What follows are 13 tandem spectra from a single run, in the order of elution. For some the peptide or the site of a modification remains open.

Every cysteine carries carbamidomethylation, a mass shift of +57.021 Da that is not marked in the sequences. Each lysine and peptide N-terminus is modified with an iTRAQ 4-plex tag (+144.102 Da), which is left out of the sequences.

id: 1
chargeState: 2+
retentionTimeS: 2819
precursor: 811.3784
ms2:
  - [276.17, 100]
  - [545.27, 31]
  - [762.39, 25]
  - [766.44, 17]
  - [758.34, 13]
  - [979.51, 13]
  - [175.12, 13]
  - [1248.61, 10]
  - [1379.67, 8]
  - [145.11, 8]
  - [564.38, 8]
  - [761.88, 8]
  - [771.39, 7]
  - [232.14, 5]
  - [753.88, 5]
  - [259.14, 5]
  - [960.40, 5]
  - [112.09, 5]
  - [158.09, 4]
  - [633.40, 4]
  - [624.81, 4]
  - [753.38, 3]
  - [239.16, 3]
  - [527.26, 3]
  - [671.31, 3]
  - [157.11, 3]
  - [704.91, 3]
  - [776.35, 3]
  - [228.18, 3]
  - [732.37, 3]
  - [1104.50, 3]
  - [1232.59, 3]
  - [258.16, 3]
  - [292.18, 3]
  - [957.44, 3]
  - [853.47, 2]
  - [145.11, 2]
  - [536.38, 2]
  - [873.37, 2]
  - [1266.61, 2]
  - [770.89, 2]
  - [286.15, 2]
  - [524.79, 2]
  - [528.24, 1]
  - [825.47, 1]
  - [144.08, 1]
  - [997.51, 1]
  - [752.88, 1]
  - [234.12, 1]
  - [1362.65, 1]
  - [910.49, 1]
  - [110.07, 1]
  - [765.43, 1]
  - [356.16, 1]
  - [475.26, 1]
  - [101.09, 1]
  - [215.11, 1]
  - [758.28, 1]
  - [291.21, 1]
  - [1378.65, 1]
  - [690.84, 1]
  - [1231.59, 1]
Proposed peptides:
#1 FKSDSGS[+79.9663]PGDTR (confident)
Error: +2.1 ppm
Backbone bonds with an ion: 8 of 11
Protein's organism: Mus musculus
Identified fragments: 276.17 y2; 545.27 y5; 762.39 parent-H3PO4++; 766.44 b4; 758.34 y8-H3PO4; 979.51 b7-H3PO4; 175.12 y1; 1248.61 b10-H3PO4; 145.11 intact tag; 564.38 b2; 259.14 y2-NH3; 960.40 y10-H3PO4; 112.09 imm. R-NH3; 158.09 y1-NH3; 633.40 b3-H2O; 624.81 b10-H3PO4++; 527.26 y5-H2O; 671.31 y7-H3PO4; 157.11 y1-H2O; 1232.59 y11-H3PO4; 258.16 y2-H2O; 292.18 b1; 853.47 b5; 536.38 a2; 873.37 y9-H3PO4; 528.24 y5-NH3; 825.47 a5; 910.49 b6; 475.26 internal-KSD

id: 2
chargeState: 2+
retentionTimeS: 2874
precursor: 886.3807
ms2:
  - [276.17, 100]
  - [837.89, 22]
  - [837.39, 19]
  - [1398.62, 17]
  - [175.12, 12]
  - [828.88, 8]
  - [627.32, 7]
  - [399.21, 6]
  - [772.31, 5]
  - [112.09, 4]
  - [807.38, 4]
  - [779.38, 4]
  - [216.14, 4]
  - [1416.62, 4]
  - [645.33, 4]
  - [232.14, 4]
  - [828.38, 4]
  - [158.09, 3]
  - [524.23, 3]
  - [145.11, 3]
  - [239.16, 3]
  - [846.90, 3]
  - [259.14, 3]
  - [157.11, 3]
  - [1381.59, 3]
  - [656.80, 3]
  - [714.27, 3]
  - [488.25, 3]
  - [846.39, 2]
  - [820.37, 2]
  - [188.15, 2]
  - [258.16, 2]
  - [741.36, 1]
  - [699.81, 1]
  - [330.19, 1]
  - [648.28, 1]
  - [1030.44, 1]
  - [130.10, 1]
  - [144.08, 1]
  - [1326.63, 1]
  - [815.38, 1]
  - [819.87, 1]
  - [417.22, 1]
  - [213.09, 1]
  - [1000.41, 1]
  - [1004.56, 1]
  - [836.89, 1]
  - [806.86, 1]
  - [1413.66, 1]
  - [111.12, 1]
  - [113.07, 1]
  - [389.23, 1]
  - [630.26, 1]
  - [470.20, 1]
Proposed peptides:
#1 ANS[+79.9663]LDNERCPDTR (confident)
Error: -0.5 ppm
Backbone bonds with an ion: 7 of 12
Protein's organism: Mus musculus
Identified fragments: 276.17 y2; 837.89 parent-H3PO4++ iso1; 837.39 parent-H3PO4++; 1398.62 b11-H3PO4; 175.12 y1; 627.32 b5-H3PO4; 399.21 b3-H3PO4; 112.09 imm. R-NH3; 216.14 b1; 158.09 y1-NH3; 524.23 y8++; 145.11 intact tag; 259.14 y2-NH3; 157.11 y1-H2O; 488.25 y4; 188.15 a1; 258.16 y2-H2O; 741.36 b6-H3PO4; 699.81 b11-H3PO4++; 330.19 b2; 648.28 y5; 1030.44 y8-NH3; 213.09 internal-PD; 630.26 y5-H2O

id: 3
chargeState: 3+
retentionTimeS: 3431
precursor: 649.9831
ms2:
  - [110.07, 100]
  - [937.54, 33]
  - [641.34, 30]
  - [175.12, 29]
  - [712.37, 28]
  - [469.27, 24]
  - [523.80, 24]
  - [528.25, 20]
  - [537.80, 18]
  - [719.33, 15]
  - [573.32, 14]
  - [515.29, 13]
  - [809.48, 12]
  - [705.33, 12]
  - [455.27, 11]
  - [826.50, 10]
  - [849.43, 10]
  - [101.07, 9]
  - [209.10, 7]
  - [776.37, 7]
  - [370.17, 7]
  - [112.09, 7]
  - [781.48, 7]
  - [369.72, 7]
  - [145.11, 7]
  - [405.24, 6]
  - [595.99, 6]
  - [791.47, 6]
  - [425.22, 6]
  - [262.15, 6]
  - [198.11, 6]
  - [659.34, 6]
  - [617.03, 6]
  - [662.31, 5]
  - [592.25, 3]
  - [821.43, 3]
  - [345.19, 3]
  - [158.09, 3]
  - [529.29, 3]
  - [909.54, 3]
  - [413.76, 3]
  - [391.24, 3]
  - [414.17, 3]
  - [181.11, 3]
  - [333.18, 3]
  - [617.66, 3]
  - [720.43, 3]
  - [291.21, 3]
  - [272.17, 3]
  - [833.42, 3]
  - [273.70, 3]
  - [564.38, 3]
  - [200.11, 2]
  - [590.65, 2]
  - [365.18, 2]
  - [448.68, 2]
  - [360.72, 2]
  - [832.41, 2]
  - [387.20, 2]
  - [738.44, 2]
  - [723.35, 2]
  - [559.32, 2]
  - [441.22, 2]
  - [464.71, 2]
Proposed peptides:
#1 FKSSAQHALNS[+79.9663]M[+15.9949]SR (fairly confident)
#2 FKSSAQHALNSM[+15.9949]S[+79.9663]R (doubtful)
The doubt is over which residue is modified.
Error: -0.1 ppm
Backbone bonds with an ion: 8 of 13
Protein's organism: Mus musculus
Identified fragments, taking the likeliest candidate: 110.07 imm. H; 937.54 b6; 175.12 y1; 469.27 b6++; 537.80 b7++; 573.32 b8++; 809.48 b5; 705.33 y6-H3PO4; 101.07 imm. Q; 209.10 internal-HA; 776.37 y7-H3PO4; 112.09 imm. R-NH3; 781.48 a5; 369.72 b4++; 145.11 intact tag; 405.24 b5++; 791.47 b5-H2O; 262.15 y2; 592.25 y5-H3PO4; 345.19 y3-CH4SO; 158.09 y1-NH3; 529.29 b7-NH3++; 909.54 a6; 181.11 internal-HA-CO; 720.43 b4-H2O; 564.38 b2; 360.72 b4-H2O++; 738.44 b4

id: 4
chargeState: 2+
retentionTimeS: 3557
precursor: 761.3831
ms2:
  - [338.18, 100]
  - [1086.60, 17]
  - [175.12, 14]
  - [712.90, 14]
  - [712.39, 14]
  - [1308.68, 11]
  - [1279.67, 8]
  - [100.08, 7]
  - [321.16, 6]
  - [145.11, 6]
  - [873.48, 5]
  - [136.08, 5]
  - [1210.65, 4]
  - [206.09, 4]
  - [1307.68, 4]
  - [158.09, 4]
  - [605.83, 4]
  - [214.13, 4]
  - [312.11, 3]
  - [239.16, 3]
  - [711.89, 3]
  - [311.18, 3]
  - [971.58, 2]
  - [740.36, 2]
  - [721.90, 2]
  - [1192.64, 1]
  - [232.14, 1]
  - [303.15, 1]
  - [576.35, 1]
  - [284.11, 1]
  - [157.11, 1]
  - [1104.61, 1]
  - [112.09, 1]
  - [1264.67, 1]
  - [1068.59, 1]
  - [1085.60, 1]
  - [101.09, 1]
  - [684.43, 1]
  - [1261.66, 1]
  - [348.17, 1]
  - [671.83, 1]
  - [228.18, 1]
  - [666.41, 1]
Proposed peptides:
#1 S[+79.9663]PTKSSLDYR (confident)
Error: +2.4 ppm
Backbone bonds with an ion: 4 of 9
Protein's organism: Mus musculus
Identified fragments: 338.18 y2; 1086.60 b8-H3PO4; 175.12 y1; 712.90 parent-H3PO4++ iso1; 712.39 parent-H3PO4++; 321.16 y2-NH3; 145.11 intact tag; 136.08 imm. Y; 1210.65 y9; 158.09 y1-NH3; 605.83 y9++; 312.11 b1; 311.18 b2-H3PO4; 971.58 b7-H3PO4; 740.36 y6; 1192.64 y9-H2O; 284.11 a1; 157.11 y1-H2O; 112.09 imm. R-NH3; 684.43 b4-H3PO4

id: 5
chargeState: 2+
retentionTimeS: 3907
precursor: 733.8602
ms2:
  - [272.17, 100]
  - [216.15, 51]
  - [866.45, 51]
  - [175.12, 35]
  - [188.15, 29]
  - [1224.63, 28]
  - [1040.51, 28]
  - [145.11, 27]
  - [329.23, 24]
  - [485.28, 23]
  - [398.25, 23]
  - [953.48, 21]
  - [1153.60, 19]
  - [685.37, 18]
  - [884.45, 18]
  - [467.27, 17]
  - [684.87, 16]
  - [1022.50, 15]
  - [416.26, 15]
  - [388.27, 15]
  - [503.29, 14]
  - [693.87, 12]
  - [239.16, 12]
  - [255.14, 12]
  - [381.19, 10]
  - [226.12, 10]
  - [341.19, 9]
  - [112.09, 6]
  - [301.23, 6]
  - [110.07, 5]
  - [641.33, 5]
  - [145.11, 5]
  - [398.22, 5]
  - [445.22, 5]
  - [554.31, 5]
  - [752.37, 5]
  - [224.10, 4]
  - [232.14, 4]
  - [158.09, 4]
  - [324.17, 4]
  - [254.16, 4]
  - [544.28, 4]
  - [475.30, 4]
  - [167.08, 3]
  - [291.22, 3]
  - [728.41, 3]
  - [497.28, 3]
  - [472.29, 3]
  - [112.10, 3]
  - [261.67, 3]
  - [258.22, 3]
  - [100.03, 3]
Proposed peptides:
#1 ALSSPQSGVGS[+79.9663]PR (confident)
Error: +0.7 ppm
Backbone bonds with an ion: 7 of 12
Protein's organism: Mus musculus
Identified fragments: 272.17 y2; 216.15 b1; 866.45 y9-H3PO4; 175.12 y1; 188.15 a1; 1040.51 y11-H3PO4; 145.11 intact tag; 329.23 b2; 485.28 b4-H2O; 398.25 b3-H2O; 953.48 y10-H3PO4; 1153.60 y12-H3PO4; 685.37 parent-H3PO4++ iso1; 684.87 parent-H3PO4++; 416.26 b3; 388.27 a3; 503.29 b4; 255.14 y2-NH3; 226.12 internal-PQ; 341.19 y3-H3PO4; 112.09 imm. R-NH3; 301.23 a2; 641.33 y7-H3PO4; 398.22 y4-H3PO4; 554.31 y6-H3PO4; 158.09 y1-NH3; 254.16 y2-H2O; 475.30 a4; 728.41 b6; 497.28 y5-H3PO4

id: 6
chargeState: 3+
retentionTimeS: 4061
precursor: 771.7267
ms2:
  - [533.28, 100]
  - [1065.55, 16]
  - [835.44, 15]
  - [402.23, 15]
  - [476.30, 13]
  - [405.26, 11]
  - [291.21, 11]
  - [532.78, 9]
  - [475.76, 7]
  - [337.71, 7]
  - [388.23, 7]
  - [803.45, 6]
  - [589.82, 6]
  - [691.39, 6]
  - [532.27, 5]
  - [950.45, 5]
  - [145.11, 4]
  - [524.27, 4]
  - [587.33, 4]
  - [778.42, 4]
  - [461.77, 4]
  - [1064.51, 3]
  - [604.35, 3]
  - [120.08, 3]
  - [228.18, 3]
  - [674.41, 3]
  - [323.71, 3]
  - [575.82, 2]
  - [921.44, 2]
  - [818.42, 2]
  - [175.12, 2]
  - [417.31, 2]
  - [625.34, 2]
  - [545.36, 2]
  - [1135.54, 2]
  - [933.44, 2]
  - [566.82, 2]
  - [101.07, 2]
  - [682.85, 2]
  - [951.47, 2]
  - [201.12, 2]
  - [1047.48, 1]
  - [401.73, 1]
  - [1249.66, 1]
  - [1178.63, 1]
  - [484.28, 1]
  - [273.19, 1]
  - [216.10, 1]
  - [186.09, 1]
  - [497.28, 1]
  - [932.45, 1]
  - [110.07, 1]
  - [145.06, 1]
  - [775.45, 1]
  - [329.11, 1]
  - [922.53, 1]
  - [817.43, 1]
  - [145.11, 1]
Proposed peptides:
#1 KQEEEETM[+15.9949]QQATWVK (fairly confident)
Error: -4.4 ppm
Backbone bonds with an ion: 5 of 14
Protein's organism: Mus musculus
Identified fragments: 402.23 b4++; 291.21 y1; 337.71 b3++; 803.45 b4; 145.11 intact tag; 674.41 b3; 417.31 b1; 545.36 b2; 101.07 imm. Q; 273.19 b2++; 775.45 a4

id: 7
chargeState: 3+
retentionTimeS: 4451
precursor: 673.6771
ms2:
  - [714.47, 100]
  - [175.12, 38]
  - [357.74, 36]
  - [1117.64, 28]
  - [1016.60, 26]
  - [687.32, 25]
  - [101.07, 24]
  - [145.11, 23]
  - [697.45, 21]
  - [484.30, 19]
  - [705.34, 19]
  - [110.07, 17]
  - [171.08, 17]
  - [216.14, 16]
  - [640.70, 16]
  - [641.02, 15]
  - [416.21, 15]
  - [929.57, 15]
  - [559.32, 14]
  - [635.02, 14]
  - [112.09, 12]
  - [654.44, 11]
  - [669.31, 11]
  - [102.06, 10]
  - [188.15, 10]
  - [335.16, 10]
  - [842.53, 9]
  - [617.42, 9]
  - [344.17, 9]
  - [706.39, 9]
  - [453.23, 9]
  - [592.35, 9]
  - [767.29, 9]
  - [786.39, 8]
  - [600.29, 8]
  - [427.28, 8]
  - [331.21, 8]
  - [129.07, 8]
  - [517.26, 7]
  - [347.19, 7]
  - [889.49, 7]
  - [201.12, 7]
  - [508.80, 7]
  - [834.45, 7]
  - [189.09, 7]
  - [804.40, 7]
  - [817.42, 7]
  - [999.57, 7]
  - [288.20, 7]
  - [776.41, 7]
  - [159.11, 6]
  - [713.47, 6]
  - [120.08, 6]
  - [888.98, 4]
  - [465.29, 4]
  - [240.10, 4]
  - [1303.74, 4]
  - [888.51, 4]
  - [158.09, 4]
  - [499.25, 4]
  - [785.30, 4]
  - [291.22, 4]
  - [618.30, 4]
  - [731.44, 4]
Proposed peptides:
#1 AMS[+79.9663]TTSVTSSQPGKLR (fairly confident)
#2 AMST[+79.9663]TSVTSSQPGKLR (doubtful)
The doubt is over which residue is modified.
Error: -0.8 ppm
Backbone bonds with an ion: 11 of 15
Protein's organism: Mus musculus
Identified fragments, taking the likeliest candidate: 714.47 y5; 175.12 y1; 357.74 y5++; 1117.64 y9; 1016.60 y8; 101.07 imm. Q; 145.11 intact tag; 697.45 y5-NH3; 705.34 b6-H3PO4; 171.08 internal-TS-H2O; 216.14 b1; 641.02 parent-H3PO4+++; 416.21 b3-H3PO4; 929.57 y7; 559.32 y9++; 112.09 imm. R-NH3; 188.15 a1; 842.53 y6; 617.42 y4; 427.28 internal-PGK; 517.26 b4-H3PO4; 347.19 b2; 201.12 internal-VT; 508.80 y8++; 189.09 internal-TS; 804.40 b7-H3PO4; 817.42 b14-H3PO4++; 999.57 y8-NH3; 288.20 y2; 465.29 y7++; 1303.74 y11; 158.09 y1-NH3; 785.30 b6-H2O; 618.30 b5-H3PO4

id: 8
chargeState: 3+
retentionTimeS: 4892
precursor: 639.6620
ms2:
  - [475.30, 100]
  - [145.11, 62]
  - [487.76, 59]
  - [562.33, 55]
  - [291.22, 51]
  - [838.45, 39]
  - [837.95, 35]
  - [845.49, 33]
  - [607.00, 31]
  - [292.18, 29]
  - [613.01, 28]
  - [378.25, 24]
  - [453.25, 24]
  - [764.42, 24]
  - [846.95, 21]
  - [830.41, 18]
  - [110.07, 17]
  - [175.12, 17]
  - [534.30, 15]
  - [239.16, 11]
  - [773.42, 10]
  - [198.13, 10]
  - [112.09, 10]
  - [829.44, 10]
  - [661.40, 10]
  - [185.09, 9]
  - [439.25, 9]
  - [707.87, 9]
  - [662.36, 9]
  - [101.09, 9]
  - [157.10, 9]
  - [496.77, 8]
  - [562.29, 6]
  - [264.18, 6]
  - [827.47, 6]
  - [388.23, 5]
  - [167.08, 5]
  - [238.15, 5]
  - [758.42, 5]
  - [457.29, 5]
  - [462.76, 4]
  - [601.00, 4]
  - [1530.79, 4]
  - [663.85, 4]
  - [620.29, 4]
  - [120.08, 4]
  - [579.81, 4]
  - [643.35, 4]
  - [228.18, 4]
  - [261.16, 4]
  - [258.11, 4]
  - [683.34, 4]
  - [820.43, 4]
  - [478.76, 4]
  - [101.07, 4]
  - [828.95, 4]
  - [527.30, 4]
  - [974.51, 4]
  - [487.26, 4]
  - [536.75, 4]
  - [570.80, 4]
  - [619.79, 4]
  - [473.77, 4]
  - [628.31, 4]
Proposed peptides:
#1 FLEQSRS[+79.9663]PSVSPSK (confident)
Error: -0.3 ppm
Backbone bonds with an ion: 10 of 13
Protein's organism: Mus musculus
Identified fragments: 475.30 y3; 145.11 intact tag; 487.76 b7-H3PO4++; 562.33 y4; 291.22 y1; 845.49 y7; 607.00 parent-H3PO4+++; 292.18 b1; 378.25 y2; 453.25 b6++; 764.42 y13-H3PO4++; 534.30 b3; 112.09 imm. R-NH3; 661.40 y5; 185.09 internal-PS; 707.87 y12-H3PO4++; 662.36 b4; 157.10 internal-PS-CO; 264.18 a1; 827.47 y7-H2O; 167.08 internal-PS-H2O; 238.15 y3++; 457.29 y3-H2O; 620.29 b9-H2O++ iso1; 120.08 imm. F; 579.81 b9-H3PO4++; 643.35 y11-H3PO4++; 258.11 internal-EQ; 683.34 y11-H2O++; 101.07 imm. Q; 974.51 b7-H3PO4; 536.75 b7++; 619.79 b9-H2O++; 628.31 y10++

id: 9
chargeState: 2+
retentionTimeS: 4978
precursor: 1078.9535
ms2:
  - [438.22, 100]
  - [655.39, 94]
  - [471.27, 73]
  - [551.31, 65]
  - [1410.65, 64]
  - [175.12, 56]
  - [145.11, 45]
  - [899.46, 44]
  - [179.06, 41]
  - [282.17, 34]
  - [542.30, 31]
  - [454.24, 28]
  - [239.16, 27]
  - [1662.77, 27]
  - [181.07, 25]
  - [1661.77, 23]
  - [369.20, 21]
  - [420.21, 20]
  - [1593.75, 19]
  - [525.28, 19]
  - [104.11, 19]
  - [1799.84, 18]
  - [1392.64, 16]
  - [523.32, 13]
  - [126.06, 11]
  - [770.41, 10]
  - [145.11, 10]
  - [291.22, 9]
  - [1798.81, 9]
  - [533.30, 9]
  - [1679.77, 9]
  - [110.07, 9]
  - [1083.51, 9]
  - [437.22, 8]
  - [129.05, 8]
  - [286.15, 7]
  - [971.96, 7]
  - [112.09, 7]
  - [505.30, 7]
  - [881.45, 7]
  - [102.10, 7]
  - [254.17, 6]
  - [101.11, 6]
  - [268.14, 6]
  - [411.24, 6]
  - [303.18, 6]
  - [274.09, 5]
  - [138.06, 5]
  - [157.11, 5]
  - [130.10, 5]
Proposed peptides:
#1 HSS[+79.9663]LPTES[+79.9663]DEDIAPAQR (fairly confident)
#2 HSS[+79.9663]LPT[+79.9663]ESDEDIAPAQR (doubtful)
The doubt is over which residue is modified.
Error: -1.0 ppm
Backbone bonds with an ion: 9 of 16
Protein's organism: Mus musculus
Identified fragments, taking the likeliest candidate: 438.22 b3-H3PO4; 655.39 y6; 471.27 y4; 551.31 b4-H3PO4; 1410.65 y13-H3PO4; 175.12 y1; 145.11 intact tag; 899.46 y8; 282.17 b1; 542.30 y5; 454.24 y4-NH3; 369.20 b2; 525.28 y5-NH3; 770.41 y7; 110.07 imm. H; 1083.51 y10-H3PO4; 286.15 y2-NH3; 112.09 imm. R-NH3; 881.45 y8-H2O; 254.17 a1; 303.18 y2; 157.11 y1-H2O

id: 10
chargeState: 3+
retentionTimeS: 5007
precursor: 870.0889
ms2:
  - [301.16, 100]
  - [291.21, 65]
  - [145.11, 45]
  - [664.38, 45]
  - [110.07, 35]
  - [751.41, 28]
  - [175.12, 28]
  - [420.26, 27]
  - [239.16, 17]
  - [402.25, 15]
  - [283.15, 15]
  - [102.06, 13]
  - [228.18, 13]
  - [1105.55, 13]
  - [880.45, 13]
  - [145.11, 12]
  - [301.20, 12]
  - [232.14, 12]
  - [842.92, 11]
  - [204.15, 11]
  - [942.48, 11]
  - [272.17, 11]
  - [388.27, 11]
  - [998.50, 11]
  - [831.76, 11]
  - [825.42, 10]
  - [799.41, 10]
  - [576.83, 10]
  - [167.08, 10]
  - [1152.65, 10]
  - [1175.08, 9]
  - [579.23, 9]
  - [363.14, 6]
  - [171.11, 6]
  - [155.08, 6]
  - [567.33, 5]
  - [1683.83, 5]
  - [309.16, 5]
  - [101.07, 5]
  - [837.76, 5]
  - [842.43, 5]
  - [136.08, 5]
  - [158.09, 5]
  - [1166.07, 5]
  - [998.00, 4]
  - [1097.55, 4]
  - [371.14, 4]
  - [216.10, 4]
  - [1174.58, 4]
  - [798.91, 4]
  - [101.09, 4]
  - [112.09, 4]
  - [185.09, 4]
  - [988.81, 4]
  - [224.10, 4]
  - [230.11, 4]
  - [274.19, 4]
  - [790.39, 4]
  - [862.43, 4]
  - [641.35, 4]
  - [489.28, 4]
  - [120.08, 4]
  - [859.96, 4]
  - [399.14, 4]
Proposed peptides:
#1 SS[+79.9663]PTQSLSNSNEKESPFEK (confident)
Error: +0.7 ppm
Backbone bonds with an ion: 13 of 18
Protein's organism: Mus musculus
Identified fragments: 301.16 b2-H3PO4; 291.21 y1; 145.11 intact tag; 664.38 y4; 751.41 y5; 420.26 y2; 402.25 y2-H2O; 102.06 imm. E; 1105.55 y17++; 880.45 y6; 232.14 b1; 204.15 a1; 942.48 y14++; 576.83 y7++; 167.08 internal-SP-H2O; 1152.65 y7; 579.23 b4-H2O; 567.33 y3; 1683.83 y12; 101.07 imm. Q; 842.43 y12++; 998.00 y15-NH3++; 371.14 a2; 216.10 internal-QS; 798.91 y11++; 185.09 internal-SP; 230.11 internal-TQ; 274.19 y1-NH3; 790.39 y11-NH3++; 862.43 y6-H2O; 641.35 y8++; 489.28 internal-KES; 120.08 imm. F; 399.14 b2

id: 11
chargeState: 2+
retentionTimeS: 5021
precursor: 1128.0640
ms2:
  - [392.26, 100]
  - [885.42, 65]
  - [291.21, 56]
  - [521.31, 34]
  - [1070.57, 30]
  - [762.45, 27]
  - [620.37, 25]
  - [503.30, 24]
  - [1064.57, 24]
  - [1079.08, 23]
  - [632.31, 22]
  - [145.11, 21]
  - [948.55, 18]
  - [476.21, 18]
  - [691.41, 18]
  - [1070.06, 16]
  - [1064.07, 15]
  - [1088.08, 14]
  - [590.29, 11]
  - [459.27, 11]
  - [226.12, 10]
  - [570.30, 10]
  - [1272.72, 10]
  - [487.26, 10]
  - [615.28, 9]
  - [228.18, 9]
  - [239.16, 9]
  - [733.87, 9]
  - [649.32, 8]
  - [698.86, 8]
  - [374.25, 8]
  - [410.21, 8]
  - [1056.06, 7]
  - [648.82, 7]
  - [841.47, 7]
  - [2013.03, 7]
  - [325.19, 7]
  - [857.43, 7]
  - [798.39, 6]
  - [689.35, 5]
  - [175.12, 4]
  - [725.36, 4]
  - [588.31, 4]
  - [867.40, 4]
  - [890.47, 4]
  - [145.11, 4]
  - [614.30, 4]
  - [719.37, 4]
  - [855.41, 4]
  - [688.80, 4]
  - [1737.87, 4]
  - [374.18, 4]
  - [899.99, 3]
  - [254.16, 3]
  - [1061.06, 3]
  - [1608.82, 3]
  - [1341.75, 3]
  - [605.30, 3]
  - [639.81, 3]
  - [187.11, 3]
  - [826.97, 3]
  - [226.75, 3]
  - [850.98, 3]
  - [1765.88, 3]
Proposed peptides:
#1 SEDRPSS[+79.9663]PQVSVAAVETK (fairly confident)
#2 SEDRPS[+79.9663]SPQVSVAAVETK (doubtful)
The doubt is over which residue is modified.
Error: +2.2 ppm
Backbone bonds with an ion: 10 of 17
Identified fragments, taking the likeliest candidate: 392.26 y2; 885.42 b7-H3PO4; 291.21 y1; 521.31 y3; 762.45 y6; 620.37 y4; 503.30 y3-H2O; 1079.08 parent-H3PO4++; 632.31 b4; 145.11 intact tag; 948.55 y8; 476.21 b3; 691.41 y5; 226.12 internal-PQ; 1272.72 y11; 615.28 b4-NH3; 733.87 b13-H3PO4++; 649.32 b11-H3PO4++ iso1; 374.25 y2-H2O; 648.82 b11-H3PO4++; 841.47 y15-H3PO4++; 325.19 internal-PQV; 798.39 b6-H2O; 614.30 b4-H2O; 688.80 b11-H2O++; 254.16 internal-RP; 1341.75 y12-H3PO4; 605.30 b10-H3PO4++; 187.11 internal-VS; 1765.88 b16-H3PO4

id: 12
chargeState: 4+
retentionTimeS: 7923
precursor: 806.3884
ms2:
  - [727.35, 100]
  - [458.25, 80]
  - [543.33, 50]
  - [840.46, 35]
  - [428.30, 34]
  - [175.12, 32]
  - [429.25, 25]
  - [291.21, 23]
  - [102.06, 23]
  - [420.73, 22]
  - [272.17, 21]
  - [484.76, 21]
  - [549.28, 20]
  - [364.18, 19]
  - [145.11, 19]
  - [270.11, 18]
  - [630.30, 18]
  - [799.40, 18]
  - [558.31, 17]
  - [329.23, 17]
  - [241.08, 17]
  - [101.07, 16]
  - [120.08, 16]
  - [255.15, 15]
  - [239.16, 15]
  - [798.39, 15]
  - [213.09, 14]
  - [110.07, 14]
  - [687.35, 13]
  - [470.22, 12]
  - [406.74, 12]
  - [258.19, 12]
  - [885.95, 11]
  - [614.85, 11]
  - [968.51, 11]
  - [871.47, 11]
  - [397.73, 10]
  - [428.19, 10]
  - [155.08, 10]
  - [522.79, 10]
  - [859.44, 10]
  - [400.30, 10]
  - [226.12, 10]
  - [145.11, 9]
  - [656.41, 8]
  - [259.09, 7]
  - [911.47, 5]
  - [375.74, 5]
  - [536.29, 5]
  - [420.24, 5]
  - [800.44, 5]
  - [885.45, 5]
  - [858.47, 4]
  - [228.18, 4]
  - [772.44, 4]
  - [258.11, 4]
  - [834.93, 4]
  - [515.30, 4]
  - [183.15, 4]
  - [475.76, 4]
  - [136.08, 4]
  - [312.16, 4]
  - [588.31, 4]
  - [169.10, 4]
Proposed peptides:
#1 IAVDLS[+79.9663]DQEEETAGKNENLAPGDWPR (confident)
Error: +3.8 ppm
Backbone bonds with an ion: 14 of 25
Protein's organism: Mus musculus
Identified fragments: 727.35 y6; 458.25 y3; 543.33 b4; 840.46 b7-H3PO4; 428.30 b3; 175.12 y1; 102.06 imm. E; 272.17 y2; 364.18 y6++; 145.11 intact tag; 270.11 internal-PGD; 630.30 y5; 329.23 b2; 241.08 internal-EE-H2O; 101.07 imm. Q; 255.15 y2-NH3; 798.39 y7; 258.19 b1; 968.51 b8-H3PO4; 155.08 internal-PG; 400.30 a3; 226.12 internal-APG; 656.41 b5; 259.09 internal-EE; 911.47 y8; 885.45 y15++; 258.11 internal-QE; 834.93 y14++; 515.30 internal-AGKN; 169.10 internal-AP

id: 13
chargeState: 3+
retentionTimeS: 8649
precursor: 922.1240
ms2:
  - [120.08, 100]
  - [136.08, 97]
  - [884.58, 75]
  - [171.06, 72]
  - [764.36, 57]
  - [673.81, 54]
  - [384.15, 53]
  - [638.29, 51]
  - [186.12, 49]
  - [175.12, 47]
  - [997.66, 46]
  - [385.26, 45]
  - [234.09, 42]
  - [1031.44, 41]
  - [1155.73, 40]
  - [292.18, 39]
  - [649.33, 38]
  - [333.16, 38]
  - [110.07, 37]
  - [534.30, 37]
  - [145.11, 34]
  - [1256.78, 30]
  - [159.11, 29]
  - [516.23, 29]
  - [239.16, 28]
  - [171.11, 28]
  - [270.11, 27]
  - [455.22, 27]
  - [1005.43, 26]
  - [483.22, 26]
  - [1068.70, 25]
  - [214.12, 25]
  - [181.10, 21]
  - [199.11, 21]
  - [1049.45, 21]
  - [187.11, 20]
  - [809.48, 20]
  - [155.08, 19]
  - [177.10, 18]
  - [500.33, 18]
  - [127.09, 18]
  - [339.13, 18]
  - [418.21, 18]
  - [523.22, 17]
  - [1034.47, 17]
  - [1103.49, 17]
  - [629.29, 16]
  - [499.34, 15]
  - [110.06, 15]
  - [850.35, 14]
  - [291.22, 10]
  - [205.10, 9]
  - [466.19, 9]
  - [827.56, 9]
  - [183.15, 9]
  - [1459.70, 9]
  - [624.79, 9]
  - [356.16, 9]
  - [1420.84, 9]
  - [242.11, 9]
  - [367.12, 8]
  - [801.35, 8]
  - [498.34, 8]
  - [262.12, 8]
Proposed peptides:
#1 FLEDDTS[+79.9663]DPTYTSALGGKIPIR (leaning)
#2 FLEDDT[+79.9663]SDPTYTSALGGKIPIR (doubtful)
The doubt is over which residue is modified.
Protein's organism: Mus musculus
Identified fragments, taking the likeliest candidate: 120.08 imm. F; 136.08 imm. Y; 884.58 y7; 764.36 b5; 175.12 y1; 997.66 y8; 385.26 y3; 1155.73 y10; 292.18 b1; 649.33 b4; 534.30 b3; 145.11 intact tag; 1256.78 y11; 171.11 internal-LG; 1068.70 y9; 181.10 internal-PT-H2O; 199.11 internal-PT; 1049.45 b8-H3PO4; 809.48 y14++; 500.33 internal-LGGK; 499.34 y8++; 827.56 y6; 498.34 y4

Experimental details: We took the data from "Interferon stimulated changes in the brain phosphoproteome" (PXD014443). Sample organism: Mus musculus. Sample details: material: primary astrocytes; extract: singly phosphorylated peptides; fraction: 2. The protein sample was treated with trypsin for digestion. Instrument = Q Exactive.